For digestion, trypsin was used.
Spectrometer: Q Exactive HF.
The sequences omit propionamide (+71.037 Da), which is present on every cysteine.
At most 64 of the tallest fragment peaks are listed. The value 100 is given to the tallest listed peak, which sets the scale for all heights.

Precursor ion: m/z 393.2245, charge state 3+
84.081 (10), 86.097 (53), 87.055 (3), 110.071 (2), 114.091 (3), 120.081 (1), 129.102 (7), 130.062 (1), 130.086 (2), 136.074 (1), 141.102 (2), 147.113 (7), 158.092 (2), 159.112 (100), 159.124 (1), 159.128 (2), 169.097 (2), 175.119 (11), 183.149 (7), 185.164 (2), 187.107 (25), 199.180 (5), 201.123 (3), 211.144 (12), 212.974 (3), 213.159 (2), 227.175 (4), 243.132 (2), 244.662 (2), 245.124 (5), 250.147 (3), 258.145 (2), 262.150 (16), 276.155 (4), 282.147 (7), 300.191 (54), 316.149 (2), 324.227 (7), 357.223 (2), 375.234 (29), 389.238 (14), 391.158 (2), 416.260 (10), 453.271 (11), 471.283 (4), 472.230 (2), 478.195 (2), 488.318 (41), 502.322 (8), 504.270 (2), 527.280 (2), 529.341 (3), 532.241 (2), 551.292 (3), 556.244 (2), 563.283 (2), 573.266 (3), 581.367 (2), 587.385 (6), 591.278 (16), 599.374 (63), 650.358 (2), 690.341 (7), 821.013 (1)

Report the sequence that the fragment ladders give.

The neutral mass of the precursor (m/z 393.2245, 3+) is 1176.652 Da.

Reading the y ions from the C-terminus, with water plus a proton (19.018) as the start:
y1 175.119: +156.101 = R
y2 262.150: +87.031 = S
y3 375.234: +113.084 = L/I
y4 488.318: +113.084 = L/I
y5 587.385: +99.067 = V
How far from the last y ion to MH+? 590.27 = a gap that this step does not resolve

The b series goes from the N-terminus, and its starting value is a proton (1.007):
b? 478.195: +477.188 = a gap that this step does not resolve
b? 591.278: +113.083 = L/I
b? 690.341: +99.063 = V

Putting the steps together: (477.188 Da)LVLLSR. This is not a full sequence. I and L are not distinguished.

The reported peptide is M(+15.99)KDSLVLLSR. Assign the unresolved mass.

The gap of 477.188 is M(+15.99)KDS, calculated 477.189.
Calculated mass 1176.654 Da; observed 1176.652 Da.

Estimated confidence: firm, 99%
Interpreted peaks: {"175.12": "y1", "262.15": "y2", "375.23": "y3", "488.32": "y4", "244.66": "y4^2+", "587.39": "y5", "478.20": "b4", "591.28": "b5", "690.34": "b6", "158.09": "y1-NH3", "245.12": "y2-NH3", "357.22": "y3-H2O", "527.28": "b5-CH4SO", "573.27": "b5-H2O", "563.28": "a5", "300.19": "SLV internal", "316.15": "DSL internal", "84.08": "K-NH3 immonium", "86.10": "L/I immonium"}